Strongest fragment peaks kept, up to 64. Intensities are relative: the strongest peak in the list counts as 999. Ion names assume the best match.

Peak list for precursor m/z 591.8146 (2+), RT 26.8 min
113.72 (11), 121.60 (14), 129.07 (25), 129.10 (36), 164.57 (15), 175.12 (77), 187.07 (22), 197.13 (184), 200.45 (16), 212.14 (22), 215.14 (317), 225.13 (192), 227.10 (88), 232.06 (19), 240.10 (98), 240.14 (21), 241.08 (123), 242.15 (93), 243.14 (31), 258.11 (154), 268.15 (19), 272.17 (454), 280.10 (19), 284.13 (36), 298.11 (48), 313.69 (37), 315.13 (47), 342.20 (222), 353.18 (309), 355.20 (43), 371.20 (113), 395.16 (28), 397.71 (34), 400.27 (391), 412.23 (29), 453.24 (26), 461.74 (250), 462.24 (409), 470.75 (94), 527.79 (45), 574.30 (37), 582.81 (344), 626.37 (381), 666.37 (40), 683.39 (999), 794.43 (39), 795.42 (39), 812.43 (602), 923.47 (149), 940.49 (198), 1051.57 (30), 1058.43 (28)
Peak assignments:
175.12 → y1 +R
272.17 → y2 +P
400.27 → y3 +K
626.37 → y5 +PE
313.69 → y5²⁺
683.39 → y6 +G
342.20 → y6²⁺
812.43 → y7 +E
940.49 → y8 +Q
470.75 → y8²⁺
243.14 → b2 +EL
371.20 → b3 +Q
666.37 → y6-NH3
794.43 → y7-H2O
397.71 → y7-H2O²⁺
923.47 → y8-NH3
461.74 → y8-H2O²⁺
462.24 → y8-NH3²⁺
225.13 → b2-H2O
353.18 → b3-H2O
215.14 → a2
582.81 → prec-H2O²⁺
187.07 → internal EG
227.10 → internal PE
240.10 → internal QE-H2O
242.15 → internal LQ
258.11 → internal QE
284.13 → internal EGP
315.13 → internal QEG
355.20 → internal PEK
Call: ELQEGPEKPR
Confidence in the match: 99%
Modifications: none
Theoretical neutral mass: 1181.6041 Da
Explained intensity: 88%
Bond coverage: 7 of 9
Source protein: Docking protein 2 (DOK2, O60496)
Residues: 42-51
Protein's organism: Homo sapiens
Precursor neutral mass: 1181.615 Da
Order not fixed by the main ion series: E1-L2, P6-E7

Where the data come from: Source organism: Homo sapiens. These are HCD spectra.